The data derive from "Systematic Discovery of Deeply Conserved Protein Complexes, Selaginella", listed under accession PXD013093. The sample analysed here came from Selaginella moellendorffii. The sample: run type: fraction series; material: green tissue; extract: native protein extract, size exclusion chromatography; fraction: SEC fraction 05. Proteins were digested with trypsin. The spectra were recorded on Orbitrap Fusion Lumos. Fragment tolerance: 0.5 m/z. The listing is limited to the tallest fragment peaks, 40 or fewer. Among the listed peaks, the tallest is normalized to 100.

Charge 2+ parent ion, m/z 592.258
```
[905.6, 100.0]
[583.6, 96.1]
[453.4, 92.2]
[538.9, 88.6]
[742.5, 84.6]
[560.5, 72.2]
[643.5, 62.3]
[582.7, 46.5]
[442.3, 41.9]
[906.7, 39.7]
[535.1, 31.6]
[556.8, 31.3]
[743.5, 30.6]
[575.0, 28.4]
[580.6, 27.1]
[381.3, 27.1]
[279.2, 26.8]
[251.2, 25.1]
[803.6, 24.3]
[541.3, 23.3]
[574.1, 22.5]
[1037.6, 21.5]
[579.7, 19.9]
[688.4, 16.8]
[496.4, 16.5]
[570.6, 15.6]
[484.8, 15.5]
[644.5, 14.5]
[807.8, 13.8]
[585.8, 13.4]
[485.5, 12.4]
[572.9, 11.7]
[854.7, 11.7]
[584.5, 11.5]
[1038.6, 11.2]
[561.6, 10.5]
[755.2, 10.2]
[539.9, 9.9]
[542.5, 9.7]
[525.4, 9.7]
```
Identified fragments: a2 (251.2), b2 (279.2), y3 (381.3), b3 (442.3), y7++ (453.4), y4 (496.4), y8++ (535.1), b4 (541.3), precursor-H2O++ (583.6), y5 (643.5), y5 iso1 (644.5), b5 (688.4), y6 (742.5), y6 iso1 (743.5), b6 (803.6), y7 (905.6), y7 iso1 (906.7), b8 (1037.6), b8 iso1 (1038.6)
Plausible peptides:
- DYYVM(ox)DPHK, probability 0.99
Formula: C53H74N12O17S
Monoisotopic mass: 1182.5016 Da
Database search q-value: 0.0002
Neutral mass: 1182.501 Da